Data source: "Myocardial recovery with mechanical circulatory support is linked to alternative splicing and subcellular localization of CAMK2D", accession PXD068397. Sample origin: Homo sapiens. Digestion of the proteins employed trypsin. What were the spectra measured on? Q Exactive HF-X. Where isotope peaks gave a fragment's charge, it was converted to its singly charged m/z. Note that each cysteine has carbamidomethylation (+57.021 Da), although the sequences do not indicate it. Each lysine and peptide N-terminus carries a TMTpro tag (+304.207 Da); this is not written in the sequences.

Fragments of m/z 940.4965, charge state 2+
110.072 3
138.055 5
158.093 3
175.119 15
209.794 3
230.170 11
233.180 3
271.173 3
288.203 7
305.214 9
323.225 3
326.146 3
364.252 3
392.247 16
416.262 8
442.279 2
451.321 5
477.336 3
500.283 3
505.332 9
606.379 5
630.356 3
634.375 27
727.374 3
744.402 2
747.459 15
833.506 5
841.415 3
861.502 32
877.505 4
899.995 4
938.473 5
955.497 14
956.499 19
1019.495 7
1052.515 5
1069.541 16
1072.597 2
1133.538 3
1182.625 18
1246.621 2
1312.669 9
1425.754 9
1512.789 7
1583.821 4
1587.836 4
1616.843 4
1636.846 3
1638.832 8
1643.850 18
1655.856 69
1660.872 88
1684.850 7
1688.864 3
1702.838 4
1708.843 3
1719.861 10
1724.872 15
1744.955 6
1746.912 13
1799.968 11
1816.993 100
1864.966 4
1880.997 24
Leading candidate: SLELNPNNSTAM(+15.99)LR (high)
Chemical formula: C72[13C]7H135N21[15N]2O27S; Calculated mass: 1878.9794 Da; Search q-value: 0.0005; From protein: Protein SGT1 homolog (SUGT1, Q9Y2Z0); Residues: 71-84; Species: Homo sapiens; Neutral mass: 1878.978 Da
Fragment annotation:
* 861.502 = b5
* 634.375 = b3
* 1182.625 = y11-CH4SO
* 392.247 = b1
* 1069.541 = y10-CH4SO
* 175.119 = y1
* 747.459 = b4
* 955.497 = y9-CH4SO
* 305.214 = tag ion
* 505.332 = b2
* 1019.495 = y9
* 288.203 = y2
* 606.379 = a3
* 833.506 = a5
* 477.336 = a2
* 1688.864 = b13-NH3
* 630.356 = y6-CH4SO
* 271.173 = y2-NH3
* 326.146 = int NPN
* 364.252 = a1
* 1133.538 = y10
* 158.093 = y1-NH3
* 1246.621 = y11
* 442.279 = y4-CH4SO
* 744.402 = y7-CH4SO
* 1072.597 = b7